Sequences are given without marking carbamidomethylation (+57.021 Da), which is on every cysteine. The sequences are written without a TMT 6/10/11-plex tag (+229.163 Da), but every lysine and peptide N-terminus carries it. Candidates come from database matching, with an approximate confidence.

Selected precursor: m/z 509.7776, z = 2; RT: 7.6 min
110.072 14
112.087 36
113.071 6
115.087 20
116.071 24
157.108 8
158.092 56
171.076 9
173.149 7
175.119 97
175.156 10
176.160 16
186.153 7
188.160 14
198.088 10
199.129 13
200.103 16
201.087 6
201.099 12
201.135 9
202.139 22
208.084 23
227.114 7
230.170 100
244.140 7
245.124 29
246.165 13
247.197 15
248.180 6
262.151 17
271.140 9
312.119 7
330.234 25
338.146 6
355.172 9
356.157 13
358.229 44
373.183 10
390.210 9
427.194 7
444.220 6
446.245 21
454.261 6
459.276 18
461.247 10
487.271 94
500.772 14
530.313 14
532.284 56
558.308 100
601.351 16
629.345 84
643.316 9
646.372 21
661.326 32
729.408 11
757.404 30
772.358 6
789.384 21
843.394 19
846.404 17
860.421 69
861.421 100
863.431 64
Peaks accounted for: b3 at 558.308, whole tag at 230.170, y1 at 175.119, b2 at 487.271, b4 at 629.345, y5 at 532.284, y1-17 at 158.092, b1 at 358.229, imm. R-17 at 112.087, y6 at 661.326, b5 at 757.404, y2-17 at 245.124, a1 at 330.234, a2 at 459.276, y2 at 262.151, int AQ at 200.103, a4 at 601.351, prec-18^2 at 500.772, a3 at 530.313, a5 at 729.408, y3-17 at 373.183, y4 at 461.247, int AAQ at 271.140, y3 at 390.210, y6-18 at 643.316, y1-18 at 157.108, y2-18 at 244.140, int EA at 201.087, y4-17 at 444.220
Ranked matches:
1. QEAAQSR [0.99]
Modified residues: only the fixed ones; Molecular formula: C38[13C]4H72N13[15N]O15; Precursor mass error: +0.0 ppm; From protein: PAT complex subunit CCDC47 (CCDC47, Q96A33); Residues: 426-432; Organism: Homo sapiens; Order taken from the database: none

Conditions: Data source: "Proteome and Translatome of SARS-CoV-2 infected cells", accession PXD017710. Sample source (organism): Homo sapiens. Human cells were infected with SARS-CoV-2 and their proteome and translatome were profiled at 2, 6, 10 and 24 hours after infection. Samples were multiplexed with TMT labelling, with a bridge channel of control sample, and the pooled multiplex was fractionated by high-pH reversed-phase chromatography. Conditions of this sample: run type: fraction series; material: cells; fraction: 1. Digest: trypsin. Peptides were fragmented with HCD and the spectra were recorded on Q Exactive HF.